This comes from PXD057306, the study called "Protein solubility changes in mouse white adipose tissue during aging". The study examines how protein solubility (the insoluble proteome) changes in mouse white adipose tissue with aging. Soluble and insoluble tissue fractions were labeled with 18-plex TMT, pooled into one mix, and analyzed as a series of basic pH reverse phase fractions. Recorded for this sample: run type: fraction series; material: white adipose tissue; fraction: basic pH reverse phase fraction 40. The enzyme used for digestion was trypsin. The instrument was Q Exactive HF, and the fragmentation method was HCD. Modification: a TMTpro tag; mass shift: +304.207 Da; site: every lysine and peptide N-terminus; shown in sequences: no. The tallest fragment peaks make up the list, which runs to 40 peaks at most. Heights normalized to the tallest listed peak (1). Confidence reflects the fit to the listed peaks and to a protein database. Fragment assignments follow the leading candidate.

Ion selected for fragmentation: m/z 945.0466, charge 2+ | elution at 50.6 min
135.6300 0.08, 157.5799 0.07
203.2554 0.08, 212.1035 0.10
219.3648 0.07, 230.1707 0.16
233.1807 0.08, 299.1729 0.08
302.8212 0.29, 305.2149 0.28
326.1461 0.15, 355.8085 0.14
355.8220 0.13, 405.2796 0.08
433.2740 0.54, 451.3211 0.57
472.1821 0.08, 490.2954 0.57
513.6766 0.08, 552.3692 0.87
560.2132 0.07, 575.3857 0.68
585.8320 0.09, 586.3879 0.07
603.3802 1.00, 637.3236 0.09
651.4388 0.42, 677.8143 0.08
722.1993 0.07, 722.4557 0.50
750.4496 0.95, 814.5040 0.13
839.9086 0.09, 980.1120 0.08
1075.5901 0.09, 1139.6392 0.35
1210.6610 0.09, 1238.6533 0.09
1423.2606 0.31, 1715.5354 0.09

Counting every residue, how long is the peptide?
Residues: 11.

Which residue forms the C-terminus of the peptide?
Lysine, symbol K.

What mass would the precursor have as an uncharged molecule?
Mass (neutral) 1888.079 Da, computed as (m/z − 1.00728) × 2.

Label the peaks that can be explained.
mz,ion
451.3211,y1+
552.3692,y2+
651.4388,y3+
814.5040,y4+
1139.6392,y7+
433.2740,b1+
490.2954,b2+
603.3802,b3+
750.4496,b4+
1075.5901,b7+
1238.6533,b8+
405.2796,a1+
575.3857,a3+
722.4557,a4+
1210.6610,a8+
212.1035,internal PN
326.1461,internal PNN
305.2149,whole tag

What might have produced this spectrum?
QGLFPNNYVTK
Confidence: 99%
Close rivals: none found

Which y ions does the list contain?
y1, y2, y3, y4 and y7.

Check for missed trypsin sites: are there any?
Missed sites: 0.

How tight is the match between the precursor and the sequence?
Computed m/z 945.0425, giving +4.4 ppm error.

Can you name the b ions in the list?
b1, b2, b3, b4, b7 and b8.